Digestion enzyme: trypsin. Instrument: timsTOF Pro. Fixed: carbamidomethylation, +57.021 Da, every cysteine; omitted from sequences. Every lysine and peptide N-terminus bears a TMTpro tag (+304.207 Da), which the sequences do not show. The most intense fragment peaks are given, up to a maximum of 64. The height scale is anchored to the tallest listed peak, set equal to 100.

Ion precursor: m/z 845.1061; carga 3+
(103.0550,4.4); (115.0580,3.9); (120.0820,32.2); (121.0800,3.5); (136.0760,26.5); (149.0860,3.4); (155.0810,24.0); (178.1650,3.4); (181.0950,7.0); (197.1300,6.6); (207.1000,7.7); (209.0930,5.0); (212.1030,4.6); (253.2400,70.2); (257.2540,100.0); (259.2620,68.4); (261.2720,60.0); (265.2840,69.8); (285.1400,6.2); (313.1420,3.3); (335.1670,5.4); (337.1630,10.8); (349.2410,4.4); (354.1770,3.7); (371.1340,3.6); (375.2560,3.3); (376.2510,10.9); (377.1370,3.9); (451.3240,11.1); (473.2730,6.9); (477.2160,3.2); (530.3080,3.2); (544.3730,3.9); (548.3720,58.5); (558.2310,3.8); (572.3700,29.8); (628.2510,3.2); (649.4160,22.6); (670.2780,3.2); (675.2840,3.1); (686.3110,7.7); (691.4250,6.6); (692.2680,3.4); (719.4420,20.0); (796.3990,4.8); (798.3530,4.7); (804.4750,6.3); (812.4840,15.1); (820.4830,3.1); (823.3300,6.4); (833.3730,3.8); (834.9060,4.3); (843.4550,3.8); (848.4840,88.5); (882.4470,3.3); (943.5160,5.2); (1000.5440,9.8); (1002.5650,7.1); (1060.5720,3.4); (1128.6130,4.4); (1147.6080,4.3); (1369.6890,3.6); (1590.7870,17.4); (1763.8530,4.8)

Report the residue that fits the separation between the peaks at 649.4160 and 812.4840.
A gap of 163.0680 fits tyrosine (Y), residue mass 163.0633.

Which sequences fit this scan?
APVFEPGGSMQQGMYTPK, 0.99

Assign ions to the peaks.
immonium F at 120.0820; immonium Y at 136.0760; int(PGG) at 212.1030; b1 at 376.2510; y1 at 451.3240; a3 at 544.3730; y2 at 548.3720; int(PGGSMQ) at 558.2310; b3 at 572.3700; y3 at 649.4160; b4 at 719.4420; y4 at 812.4840; a5 at 820.4830; y13-NH3++ at 834.9060; b5 at 848.4840; y5 at 943.5160; y6 at 1000.5440; b7 at 1002.5650; y7 at 1128.6130; y9-H2O at 1369.6890; b13 at 1590.7870

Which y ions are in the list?
y1, y2, y3, y4, y5, y6 and y7.